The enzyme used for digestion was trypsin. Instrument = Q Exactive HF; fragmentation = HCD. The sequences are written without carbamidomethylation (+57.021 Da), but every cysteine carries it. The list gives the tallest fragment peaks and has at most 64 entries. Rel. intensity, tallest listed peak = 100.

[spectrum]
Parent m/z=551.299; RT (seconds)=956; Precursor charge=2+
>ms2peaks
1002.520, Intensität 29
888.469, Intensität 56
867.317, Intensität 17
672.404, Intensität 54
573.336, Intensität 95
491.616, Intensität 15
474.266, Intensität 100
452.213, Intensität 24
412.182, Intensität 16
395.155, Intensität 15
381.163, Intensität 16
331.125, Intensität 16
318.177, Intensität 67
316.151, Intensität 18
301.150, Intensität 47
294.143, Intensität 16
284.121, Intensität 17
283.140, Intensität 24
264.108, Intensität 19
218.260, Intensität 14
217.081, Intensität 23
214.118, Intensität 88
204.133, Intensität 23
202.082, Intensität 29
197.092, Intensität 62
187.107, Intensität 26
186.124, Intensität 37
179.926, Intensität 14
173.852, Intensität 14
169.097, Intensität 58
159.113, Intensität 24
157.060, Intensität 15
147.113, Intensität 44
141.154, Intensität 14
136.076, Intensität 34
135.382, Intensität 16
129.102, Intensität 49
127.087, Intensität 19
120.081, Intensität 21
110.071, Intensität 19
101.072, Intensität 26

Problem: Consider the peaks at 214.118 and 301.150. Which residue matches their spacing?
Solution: Difference 87.032, in line with serine (S) (residue mass 87.032).

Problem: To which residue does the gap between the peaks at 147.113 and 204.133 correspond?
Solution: The gap is 57.020, which matches glycine (G), residue mass 57.021.

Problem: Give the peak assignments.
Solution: y1 at 147.113, y2 at 204.133, y3 at 318.177, y5 at 474.266, y6 at 573.336, y7 at 672.404, y9 at 888.469, y10 at 1002.520, b2 at 214.118, b3 at 301.150, y1-H2O at 129.102, y2-NH3 at 187.107, b2-NH3 at 197.092, b3-H2O at 283.140, b3-NH3 at 284.121, b4-H2O at 412.182, a2 at 186.124, NS internal at 202.082, SE internal at 217.081, SEV internal at 316.151, NSE internal at 331.125

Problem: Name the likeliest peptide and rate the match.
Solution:
- VNSEVVGVNGK | confident

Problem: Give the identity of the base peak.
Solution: m/z 474.266 = y5; the last 5 residues (GVNGK), charge 1+.

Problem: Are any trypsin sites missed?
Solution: No site was missed.